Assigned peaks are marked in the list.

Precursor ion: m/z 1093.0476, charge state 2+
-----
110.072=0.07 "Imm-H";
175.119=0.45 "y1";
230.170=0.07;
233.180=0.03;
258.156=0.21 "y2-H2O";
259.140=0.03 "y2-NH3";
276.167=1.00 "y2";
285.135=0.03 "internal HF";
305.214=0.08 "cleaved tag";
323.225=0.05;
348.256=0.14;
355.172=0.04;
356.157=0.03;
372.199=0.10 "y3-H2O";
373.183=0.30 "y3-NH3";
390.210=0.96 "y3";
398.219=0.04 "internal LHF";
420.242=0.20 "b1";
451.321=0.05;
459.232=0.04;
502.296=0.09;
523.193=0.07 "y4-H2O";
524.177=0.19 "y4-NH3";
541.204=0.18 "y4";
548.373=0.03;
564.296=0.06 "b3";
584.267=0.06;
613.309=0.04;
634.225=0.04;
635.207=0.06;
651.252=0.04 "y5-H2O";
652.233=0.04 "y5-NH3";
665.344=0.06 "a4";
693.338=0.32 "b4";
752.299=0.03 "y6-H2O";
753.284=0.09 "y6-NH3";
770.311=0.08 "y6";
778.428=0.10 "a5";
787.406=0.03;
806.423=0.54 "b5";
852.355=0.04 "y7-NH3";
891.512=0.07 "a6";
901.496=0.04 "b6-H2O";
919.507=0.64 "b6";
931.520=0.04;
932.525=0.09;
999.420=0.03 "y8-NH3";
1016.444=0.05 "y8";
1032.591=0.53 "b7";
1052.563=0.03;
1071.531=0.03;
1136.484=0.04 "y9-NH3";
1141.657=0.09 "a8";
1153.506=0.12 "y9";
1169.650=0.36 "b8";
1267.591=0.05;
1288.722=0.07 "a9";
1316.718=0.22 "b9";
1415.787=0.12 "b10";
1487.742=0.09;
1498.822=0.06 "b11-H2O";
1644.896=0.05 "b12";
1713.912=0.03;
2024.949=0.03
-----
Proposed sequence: [+304.2071]-DGSELILHFVTQC[+47.9847]NTR
Reliability: 90%
Runners-up: -
Modifications: a TMTpro tag on the N-terminus and trioxidation on C13
Calculated monoisotopic mass: 2184.0806 Da
Matched intensity: 87%
From protein: Ubiquinone biosynthesis protein COQ9, mitochondrial (COQ9, O75208)
Protein positions: 141-156
Species: Homo sapiens
Neutral mass: 2184.081 Da
Residues whose order the peaks leave open: G2-S3, T11-Q12

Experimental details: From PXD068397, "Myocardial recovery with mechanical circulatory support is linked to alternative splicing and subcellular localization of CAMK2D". The material is from Homo sapiens. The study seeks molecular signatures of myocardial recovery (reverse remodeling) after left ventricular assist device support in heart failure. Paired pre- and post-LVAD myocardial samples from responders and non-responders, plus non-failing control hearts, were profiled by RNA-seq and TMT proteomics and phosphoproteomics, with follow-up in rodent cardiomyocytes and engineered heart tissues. Peptides were produced with trypsin as the protease. Instrument: Q Exactive HF-X. Where isotope peaks gave a fragment's charge, it was converted to its singly charged m/z.